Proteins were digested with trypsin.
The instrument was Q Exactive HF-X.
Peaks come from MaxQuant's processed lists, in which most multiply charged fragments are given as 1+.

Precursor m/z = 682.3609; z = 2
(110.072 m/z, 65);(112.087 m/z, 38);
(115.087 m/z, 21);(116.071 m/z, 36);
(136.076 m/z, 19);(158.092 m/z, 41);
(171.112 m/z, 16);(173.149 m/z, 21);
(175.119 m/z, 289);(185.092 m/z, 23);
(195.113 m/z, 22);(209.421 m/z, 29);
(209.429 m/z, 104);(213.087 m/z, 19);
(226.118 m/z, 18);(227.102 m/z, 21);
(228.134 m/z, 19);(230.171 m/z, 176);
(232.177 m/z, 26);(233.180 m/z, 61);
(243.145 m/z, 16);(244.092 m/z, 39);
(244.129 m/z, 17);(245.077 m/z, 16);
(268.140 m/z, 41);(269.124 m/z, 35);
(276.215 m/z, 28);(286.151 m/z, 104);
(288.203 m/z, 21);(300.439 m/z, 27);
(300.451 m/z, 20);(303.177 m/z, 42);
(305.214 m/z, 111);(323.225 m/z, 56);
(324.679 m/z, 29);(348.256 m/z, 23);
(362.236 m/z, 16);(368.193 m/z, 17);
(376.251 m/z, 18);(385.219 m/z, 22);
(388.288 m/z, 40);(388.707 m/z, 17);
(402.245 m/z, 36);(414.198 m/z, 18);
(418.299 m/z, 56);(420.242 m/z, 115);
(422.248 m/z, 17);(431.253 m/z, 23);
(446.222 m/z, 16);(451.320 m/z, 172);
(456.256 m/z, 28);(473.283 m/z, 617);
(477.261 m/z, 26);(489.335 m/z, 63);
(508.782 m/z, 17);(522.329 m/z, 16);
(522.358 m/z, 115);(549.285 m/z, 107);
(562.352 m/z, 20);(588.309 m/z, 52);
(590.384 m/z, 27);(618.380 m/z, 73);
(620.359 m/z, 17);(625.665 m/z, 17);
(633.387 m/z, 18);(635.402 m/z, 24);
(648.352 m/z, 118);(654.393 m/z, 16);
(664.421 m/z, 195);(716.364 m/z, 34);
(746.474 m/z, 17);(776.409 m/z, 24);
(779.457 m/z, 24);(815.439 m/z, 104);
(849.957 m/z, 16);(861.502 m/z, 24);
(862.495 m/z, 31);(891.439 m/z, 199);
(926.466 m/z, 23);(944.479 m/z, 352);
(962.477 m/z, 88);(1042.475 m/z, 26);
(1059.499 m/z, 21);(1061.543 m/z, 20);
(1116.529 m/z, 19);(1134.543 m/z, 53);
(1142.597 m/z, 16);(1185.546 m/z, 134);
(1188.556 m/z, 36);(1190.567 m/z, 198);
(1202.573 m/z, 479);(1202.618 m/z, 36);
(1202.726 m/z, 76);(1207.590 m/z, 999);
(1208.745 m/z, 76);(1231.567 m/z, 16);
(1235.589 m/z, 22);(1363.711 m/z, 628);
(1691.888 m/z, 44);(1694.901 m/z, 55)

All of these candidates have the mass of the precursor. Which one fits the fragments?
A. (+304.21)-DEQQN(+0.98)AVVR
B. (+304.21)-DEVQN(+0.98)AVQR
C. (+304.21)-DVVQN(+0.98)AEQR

B = (+304.21)-DEVQN(+0.98)AVQR. A count of matched b and y ions gives 5 for A, 15 for B and 6 for C.

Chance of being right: 99%
Fragment matches: 112.09: imm R-NH3, 158.09: y1-NH3, 175.12: y1, 286.15: y2-NH3, 303.18: y2, 305.21: tag ion, 385.22: y3-NH3, 402.25: y3, 414.20: int. VQN(+0.98)A, 420.24: b1, 456.26: y4-NH3, 473.28: y4, 549.29: b2, 588.31: y5, 620.36: a3, 648.35: b3, 716.36: y6, 776.41: b4, 815.44: y7, 891.44: b5, 926.47: y8-H2O, 944.48: y8, 962.48: b6, 1061.54: b7, 1363.71: parent